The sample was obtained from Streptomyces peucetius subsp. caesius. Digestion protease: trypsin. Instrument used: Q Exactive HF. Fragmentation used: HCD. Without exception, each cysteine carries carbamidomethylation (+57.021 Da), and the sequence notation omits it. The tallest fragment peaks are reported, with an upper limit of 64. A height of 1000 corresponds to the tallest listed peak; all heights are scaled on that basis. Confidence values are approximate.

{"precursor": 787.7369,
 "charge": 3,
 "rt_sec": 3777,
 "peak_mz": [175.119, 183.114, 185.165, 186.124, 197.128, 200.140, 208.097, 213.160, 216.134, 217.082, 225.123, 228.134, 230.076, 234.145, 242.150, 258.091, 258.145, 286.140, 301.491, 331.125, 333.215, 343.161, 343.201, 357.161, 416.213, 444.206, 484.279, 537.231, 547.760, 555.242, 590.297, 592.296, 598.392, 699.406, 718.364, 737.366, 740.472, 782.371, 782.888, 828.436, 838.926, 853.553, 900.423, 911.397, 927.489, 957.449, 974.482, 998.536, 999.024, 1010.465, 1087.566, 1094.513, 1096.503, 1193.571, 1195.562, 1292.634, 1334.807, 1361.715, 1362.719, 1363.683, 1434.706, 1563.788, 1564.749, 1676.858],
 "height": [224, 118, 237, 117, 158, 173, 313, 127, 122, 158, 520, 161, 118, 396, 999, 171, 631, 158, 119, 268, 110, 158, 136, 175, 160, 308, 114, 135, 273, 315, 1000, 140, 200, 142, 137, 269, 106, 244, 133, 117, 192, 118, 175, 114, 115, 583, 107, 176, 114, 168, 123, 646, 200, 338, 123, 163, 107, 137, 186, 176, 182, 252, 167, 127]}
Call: LQTDNLLEAAVVHGYFPCVSK
Confidence: confident
Molecular formula: C106H165N27O32S | Monoisotopic mass: 2360.1835 Da | Precursor mass error: +2.3 ppm | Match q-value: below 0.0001 | Protein match: Methionine synthase (metH, A0ABY6I2M6) | Residues: 972-992 | Species: Streptomyces peucetius | Precursor neutral mass: 2360.189 Da | Residues the ladder does not order: L1-Q2, D4-L6, P17-C18, S20-K21
Peak assignments:
internal NL-CO: 200.14
y2-H2O: 216.13
internal TD: 217.08
b2-NH3: 225.12
internal NL: 228.13
internal DN: 230.08
y2: 234.15
b2: 242.15
internal PC: 258.09
internal TDN: 331.13
y3: 333.22
internal DNL: 343.16
b3: 343.20
internal PCV: 357.16
internal TDNL: 444.21
y9++: 547.76
b5-NH3: 555.24
y5: 590.30
y6: 737.37
y15++: 838.93
y7: 900.42
b8: 927.49
y8: 957.45
y9: 1094.51
y10: 1193.57
y11: 1292.63
y12: 1363.68
y13: 1434.71
y14: 1563.79
y15: 1676.86